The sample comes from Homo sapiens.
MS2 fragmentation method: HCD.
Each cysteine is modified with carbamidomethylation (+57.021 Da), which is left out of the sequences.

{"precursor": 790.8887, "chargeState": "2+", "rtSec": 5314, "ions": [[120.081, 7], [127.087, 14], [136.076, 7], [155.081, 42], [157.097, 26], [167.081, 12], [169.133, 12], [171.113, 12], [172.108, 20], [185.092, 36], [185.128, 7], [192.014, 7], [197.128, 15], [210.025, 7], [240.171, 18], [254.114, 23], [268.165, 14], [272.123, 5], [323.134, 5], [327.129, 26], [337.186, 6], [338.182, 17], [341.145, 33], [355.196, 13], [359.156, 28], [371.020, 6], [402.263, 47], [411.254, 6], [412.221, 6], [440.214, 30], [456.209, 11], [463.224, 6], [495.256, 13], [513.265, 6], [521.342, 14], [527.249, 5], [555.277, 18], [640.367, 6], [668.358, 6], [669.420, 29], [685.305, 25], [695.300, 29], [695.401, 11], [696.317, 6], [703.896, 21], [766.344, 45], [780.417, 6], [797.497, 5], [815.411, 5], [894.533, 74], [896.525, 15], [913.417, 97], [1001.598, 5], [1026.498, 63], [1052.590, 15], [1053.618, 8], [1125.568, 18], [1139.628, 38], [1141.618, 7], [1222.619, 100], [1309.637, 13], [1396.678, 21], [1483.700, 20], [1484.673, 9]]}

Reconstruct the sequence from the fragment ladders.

In neutral form, the 2+ precursor at m/z 790.8887 has a mass of 1579.763 Da.

y ions, from the C-terminus, starting at water plus a proton (19.018):
y2 338.182: +319.164 = a mass that would fit R + Y
y ion 695.300: +357.118 = a stretch that the mass alone does not identify
y ion 766.344: +71.044 = A
y ion 913.417: +147.073 = F
y ion 1026.498: +113.081 = L/I
y ion 1125.568: +99.070 = V
y ion 1222.619: +97.051 = P
y ion 1309.637: +87.018 = S
y ion 1396.678: +87.041 = S
y ion 1483.700: +87.022 = S
MH+ minus the last y ion: 97.07 = P

The b series is read from the N-terminus and starts from a proton (1.007):
b2 185.092: +184.085 = a mass that would fit P + S
b3 272.123: +87.031 = S
b4 359.156: +87.033 = S
b5 456.209: +97.053 = P
b6 555.277: +99.068 = V
b7 668.358: +113.081 = L/I

Result: PSSSPVLFA[357.118 Da][319.164 Da], incomplete where a mass is shown. Any L could be I.

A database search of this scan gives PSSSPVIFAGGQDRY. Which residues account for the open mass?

The gap of 357.118 is GGQD, calculated 357.128.
The gap of 319.164 is RY, calculated 319.164.
Total: 1579.763 Da calculated, 1579.763 Da from the precursor.

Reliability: 0.99
Ions assigned:
- 120.081: imm(F)
- 136.076: imm(Y)
- 157.097: a2
- 167.081: b2-H2O
- 169.133: int(PV-CO)
- 185.092: b2
- 197.128: int(PV)
- 254.114: b3-H2O
- 272.123: b3
- 338.182: y2
- 341.145: b4-H2O
- 359.156: b4
- 456.209: b5
- 555.277: b6
- 640.367: a7
- 668.358: b7
- 695.300: y6
- 766.344: y7
- 913.417: y8
- 1026.498: y9
- 1125.568: y10
- 1222.619: y11
- 1309.637: y12
- 1396.678: y13
- 1483.700: y14